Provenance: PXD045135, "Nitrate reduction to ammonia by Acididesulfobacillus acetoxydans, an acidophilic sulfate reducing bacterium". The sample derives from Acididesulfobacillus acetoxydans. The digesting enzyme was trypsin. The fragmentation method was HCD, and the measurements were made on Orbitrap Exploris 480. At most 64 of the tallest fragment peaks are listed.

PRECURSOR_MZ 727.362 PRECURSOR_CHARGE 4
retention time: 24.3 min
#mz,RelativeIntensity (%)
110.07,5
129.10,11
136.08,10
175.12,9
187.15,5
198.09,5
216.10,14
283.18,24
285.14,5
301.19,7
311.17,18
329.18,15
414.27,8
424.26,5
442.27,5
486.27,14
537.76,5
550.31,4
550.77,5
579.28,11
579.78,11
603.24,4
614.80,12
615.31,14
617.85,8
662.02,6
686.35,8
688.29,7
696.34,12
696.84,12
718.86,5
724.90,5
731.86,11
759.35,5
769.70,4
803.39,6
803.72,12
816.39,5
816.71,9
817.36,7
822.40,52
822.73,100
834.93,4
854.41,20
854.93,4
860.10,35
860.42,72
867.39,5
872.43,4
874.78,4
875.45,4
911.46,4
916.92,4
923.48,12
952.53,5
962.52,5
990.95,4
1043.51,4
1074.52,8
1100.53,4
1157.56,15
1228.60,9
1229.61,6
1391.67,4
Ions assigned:
m/z 136.08: immonium Y
m/z 175.12: y1+
m/z 198.09: b3-H2O+
m/z 216.10: b3+
m/z 301.19: a4+
m/z 311.17: b4-H2O+
m/z 329.18: b4+
m/z 414.27: a5+
m/z 424.26: b5-H2O+
m/z 442.27: b5+
m/z 486.27: y4+
m/z 550.77: y11++
m/z 579.28: y12++
m/z 579.78: y12++ iso1
m/z 614.80: y13++
m/z 615.31: y5+
m/z 686.35: y6+
m/z 696.34: y14++
m/z 696.84: y14++ iso1
m/z 731.86: y15++
m/z 769.70: y22+++
m/z 803.39: y23+++
m/z 803.72: y23+++ iso1
m/z 822.40: y24+++
m/z 822.73: y24+++ iso1
m/z 860.10: y25+++
m/z 911.46: y8-H2O+
m/z 1043.51: y10+
m/z 1100.53: y11+
m/z 1157.56: y12+
m/z 1228.60: y13+
m/z 1391.67: y14+
Interpretation: GGTILGTTNRDNPFAYAGGGGDKAEPVDR
How sure: near certain, 99%
Mods: none; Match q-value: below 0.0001; Protein's organism: Acididesulfobacillus acetoxydans; Order not shown by the fragments: G1-T3, T8-F14, G20-K23, P26-D28